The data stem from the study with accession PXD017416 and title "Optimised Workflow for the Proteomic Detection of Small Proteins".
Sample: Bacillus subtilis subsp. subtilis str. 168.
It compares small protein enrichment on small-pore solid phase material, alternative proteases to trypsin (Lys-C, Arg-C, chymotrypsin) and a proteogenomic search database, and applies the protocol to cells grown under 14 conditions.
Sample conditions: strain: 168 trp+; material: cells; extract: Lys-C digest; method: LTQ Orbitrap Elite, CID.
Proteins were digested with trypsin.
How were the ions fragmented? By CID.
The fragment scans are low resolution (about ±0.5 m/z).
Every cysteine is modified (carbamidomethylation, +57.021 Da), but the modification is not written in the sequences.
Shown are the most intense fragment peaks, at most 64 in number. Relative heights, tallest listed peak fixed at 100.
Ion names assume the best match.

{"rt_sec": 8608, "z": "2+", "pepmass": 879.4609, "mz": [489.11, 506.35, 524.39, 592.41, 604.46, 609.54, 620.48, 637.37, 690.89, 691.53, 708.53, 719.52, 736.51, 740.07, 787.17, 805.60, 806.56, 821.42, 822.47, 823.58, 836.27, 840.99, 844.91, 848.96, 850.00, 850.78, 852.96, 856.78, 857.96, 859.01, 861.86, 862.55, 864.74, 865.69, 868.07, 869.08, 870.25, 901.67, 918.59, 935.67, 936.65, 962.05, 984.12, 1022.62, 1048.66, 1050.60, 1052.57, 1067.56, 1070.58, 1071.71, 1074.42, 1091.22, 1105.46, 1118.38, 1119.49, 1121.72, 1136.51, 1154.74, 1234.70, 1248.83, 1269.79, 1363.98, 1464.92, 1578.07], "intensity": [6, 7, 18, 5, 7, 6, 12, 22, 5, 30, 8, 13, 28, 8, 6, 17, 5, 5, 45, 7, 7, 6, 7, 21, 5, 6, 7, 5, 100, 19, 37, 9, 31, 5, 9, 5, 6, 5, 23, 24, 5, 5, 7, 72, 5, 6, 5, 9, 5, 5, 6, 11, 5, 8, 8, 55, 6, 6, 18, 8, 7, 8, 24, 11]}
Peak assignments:
* 604.46 = y5
* 691.53 = y6 +S
* 822.47 = y7 +M
* 935.67 = y8 +L
* 1022.62 = y9 +S
* 1121.72 = y10 +V
* 1234.70 = y11 +I
* 1363.98 = y12 +E
* 1464.92 = y13 +T
* 1578.07 = y14 +L
* 524.39 = b4
* 637.37 = b5 +I
* 736.51 = b6 +V
* 1067.56 = b9 +SLM
* 1154.74 = b10 +S
* 1269.79 = b11 +D
* 506.35 = b4-H2O
* 719.52 = b6-NH3
* 609.54 = a5
* 708.53 = a6
* 805.60 = b7-H2O or y7-NH3
* 918.59 = b8-H2O or y8-NH3
Leading candidate: [Carbamyl]-HLTEIVSLMSDQLTK (85%)
Mods: carbamylation on the N-terminus; Chemical formula: C75H128N20O26S; Matched intensity: 51%; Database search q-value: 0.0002; Protein: Negative regulator of genetic competence ClpC/MecB (clpC, P37571); Residues: 718-732; Observed mass: 1756.907 Da; Order taken from the database: Q12-K15